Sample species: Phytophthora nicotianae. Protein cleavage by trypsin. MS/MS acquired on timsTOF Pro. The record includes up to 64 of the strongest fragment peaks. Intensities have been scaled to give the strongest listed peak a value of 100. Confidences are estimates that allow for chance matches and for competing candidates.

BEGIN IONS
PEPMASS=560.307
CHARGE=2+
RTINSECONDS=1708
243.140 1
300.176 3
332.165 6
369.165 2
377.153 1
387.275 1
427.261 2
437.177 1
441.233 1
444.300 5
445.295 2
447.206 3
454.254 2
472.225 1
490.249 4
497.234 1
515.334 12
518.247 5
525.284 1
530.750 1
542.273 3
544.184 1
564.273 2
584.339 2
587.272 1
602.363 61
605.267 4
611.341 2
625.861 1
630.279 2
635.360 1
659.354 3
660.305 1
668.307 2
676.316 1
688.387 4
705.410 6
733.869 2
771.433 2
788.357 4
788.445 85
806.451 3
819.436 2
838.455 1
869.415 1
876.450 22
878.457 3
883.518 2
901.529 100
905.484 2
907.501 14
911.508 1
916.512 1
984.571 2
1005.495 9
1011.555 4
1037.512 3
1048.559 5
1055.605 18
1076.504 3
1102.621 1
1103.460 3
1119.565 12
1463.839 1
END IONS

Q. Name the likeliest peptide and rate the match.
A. AM[Oxidation]LWSAGLVR
Estimated confidence: high, 99%

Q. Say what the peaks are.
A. b3 at 332.165, y3 at 387.275, y4-17 at 427.261, y4 at 444.300, internal M[Oxidation]LW at 447.206, a4 at 490.249, y5 at 515.334, b4 at 518.247, b5-18 at 587.272, y6 at 602.363, b5 at 605.267, b6 at 676.316, y7 at 788.445, y8-18 at 883.518, y8 at 901.529, y9-64 at 984.571, y9 at 1048.559

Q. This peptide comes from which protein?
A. TKL protein kinase (L914_20658, W2HVW3), residues 65 to 74; the same sequence is also encoded elsewhere (other genes: 1).